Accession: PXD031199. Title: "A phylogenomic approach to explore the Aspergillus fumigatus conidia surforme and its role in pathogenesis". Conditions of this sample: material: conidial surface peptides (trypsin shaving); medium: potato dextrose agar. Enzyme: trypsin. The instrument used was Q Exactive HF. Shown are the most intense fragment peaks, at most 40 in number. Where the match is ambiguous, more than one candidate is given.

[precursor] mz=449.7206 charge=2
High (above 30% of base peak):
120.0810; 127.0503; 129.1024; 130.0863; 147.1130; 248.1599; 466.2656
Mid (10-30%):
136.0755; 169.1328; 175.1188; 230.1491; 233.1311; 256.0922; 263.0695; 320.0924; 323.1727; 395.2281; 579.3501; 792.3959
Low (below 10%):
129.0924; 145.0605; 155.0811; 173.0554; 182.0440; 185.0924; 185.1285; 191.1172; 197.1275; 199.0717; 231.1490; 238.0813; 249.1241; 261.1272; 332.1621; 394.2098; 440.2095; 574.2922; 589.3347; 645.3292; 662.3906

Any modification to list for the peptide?
Yes, modified as follows: oxidation on M3.

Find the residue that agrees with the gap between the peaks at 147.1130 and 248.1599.
The separation is 101.0469, consistent with threonine (T) at residue mass 101.0477.

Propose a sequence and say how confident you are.
GDM(ox)IAFTK (very high)

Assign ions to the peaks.
129.10 → y1-18
147.11 → y1
130.09 → y1-17
120.08 → Imm-F
248.16 → y2
466.27 → y4
395.23 → y3
579.35 → y5
320.09 → b3
230.15 → y2-18
233.13 → int. M(ox)I-28
263.07 → int. DM(ox)
256.09 → b3-64
332.16 → int. M(ox)IA
662.39 → y6-64
173.06 → b2
185.13 → int. IA
145.06 → a2
261.13 → int. M(ox)I
249.12 → int. FT

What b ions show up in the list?
b2 and b3.